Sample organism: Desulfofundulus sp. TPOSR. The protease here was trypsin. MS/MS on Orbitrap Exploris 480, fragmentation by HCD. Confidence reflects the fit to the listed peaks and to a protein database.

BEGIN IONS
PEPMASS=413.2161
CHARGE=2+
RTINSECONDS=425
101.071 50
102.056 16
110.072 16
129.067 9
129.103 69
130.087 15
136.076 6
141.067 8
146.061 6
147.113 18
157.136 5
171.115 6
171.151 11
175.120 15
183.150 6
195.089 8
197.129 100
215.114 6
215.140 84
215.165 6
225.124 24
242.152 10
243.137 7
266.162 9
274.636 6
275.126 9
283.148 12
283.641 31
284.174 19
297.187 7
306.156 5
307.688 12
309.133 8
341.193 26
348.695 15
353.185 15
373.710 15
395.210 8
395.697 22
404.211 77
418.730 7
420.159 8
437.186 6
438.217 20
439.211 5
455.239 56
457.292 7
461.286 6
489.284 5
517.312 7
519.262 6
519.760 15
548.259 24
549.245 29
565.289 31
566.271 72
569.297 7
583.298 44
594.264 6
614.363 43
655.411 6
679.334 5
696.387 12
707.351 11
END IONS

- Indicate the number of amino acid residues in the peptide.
  The peptide is 7 residues long.

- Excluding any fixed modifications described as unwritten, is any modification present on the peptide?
  No, none.

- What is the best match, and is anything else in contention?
  ELQNGHK
Match confidence: 99%

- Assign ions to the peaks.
  * 147.113 = y1
* 284.174 = y2
* 341.193 = y3
* 455.239 = y4
* 583.298 = y5
* 696.387 = y6
* 348.695 = y6²⁺
* 243.137 = b2
* 129.103 = y1-H2O
* 130.087 = y1-NH3
* 266.162 = y2-H2O
* 438.217 = y4-NH3
* 566.271 = y5-NH3
* 283.641 = y5-NH3²⁺
* 225.124 = b2-H2O
* 353.185 = b3-H2O
* 102.056 = a1
* 215.140 = a2
* 404.211 = parent-H2O²⁺
* 195.089 = int GH
* 242.152 = int LQ
* 309.133 = int NGH
* 101.071 = imm(Q)
* 110.072 = imm(H)

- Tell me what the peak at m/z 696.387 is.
  m/z: 696.387 | Ion: y6 | Description: the last 6 residues (LQNGHK), charge 1+

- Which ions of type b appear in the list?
  b2.

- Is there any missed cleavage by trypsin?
  None present.

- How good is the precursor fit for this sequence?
  Compared with the calculated m/z (413.2143), the error amounts to +4.3 ppm.